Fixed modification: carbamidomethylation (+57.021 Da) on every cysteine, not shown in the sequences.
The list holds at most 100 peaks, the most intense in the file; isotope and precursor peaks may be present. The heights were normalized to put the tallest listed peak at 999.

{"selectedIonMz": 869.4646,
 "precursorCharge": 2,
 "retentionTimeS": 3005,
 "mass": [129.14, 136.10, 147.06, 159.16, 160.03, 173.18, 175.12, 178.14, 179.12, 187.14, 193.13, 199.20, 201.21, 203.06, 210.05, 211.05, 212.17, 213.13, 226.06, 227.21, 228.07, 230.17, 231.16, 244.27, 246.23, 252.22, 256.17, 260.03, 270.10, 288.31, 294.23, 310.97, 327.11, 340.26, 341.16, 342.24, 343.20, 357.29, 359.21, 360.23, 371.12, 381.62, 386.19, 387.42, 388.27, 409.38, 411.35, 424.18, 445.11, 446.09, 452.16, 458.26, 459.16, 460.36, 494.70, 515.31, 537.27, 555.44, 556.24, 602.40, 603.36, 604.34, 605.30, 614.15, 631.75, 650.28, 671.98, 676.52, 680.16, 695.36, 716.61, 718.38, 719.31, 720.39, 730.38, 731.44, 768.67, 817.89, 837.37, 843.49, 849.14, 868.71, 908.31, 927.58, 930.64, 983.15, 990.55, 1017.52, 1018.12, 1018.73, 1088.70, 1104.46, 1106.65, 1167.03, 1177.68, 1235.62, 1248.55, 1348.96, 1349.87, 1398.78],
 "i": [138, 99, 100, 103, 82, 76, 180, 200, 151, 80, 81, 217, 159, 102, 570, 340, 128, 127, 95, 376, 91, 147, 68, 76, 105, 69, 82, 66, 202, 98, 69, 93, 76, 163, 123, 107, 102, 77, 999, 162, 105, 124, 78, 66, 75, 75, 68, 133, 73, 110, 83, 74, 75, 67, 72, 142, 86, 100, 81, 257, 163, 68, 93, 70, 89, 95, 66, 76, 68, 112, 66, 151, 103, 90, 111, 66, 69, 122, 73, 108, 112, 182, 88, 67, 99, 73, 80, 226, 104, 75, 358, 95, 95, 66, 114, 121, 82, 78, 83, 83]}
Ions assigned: 136.10 [immonium Y], 175.12 [y1], 199.20 [a2], 227.21 [b2], 244.27 [y2-18], 340.26 [b3-18], 359.21 [y3], 360.23 [y3 iso1], 458.26 [y4], 515.31 [y5], 602.40 [y6], 720.39 [b6], 990.55 [b9-17]
Peptide matches:
* LLMYKASSLESGVPSR - almost certain
Calculated monoisotopic mass: 1736.9131 Da | Mass error: +0.9 ppm | Backbone bonds with an ion: 7 of 15 | Protein: Immunoglobulin kappa light chain (P0DOX7) | Organism: Homo sapiens | Neutral mass: 1736.915 Da | Order not shown by the fragments: M3-A6, S7-E10, P14-S15

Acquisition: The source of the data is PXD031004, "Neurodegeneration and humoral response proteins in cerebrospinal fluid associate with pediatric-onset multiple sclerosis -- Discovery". The sample material stems from Homo sapiens. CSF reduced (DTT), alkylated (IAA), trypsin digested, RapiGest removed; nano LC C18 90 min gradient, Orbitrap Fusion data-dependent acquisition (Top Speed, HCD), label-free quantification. Sample details: material: cerebrospinal fluid; time: first demyelinating attack. The digest was prepared with trypsin. The measurements were made on Orbitrap Fusion. Expect fragment mass errors of up to 0.5 m/z.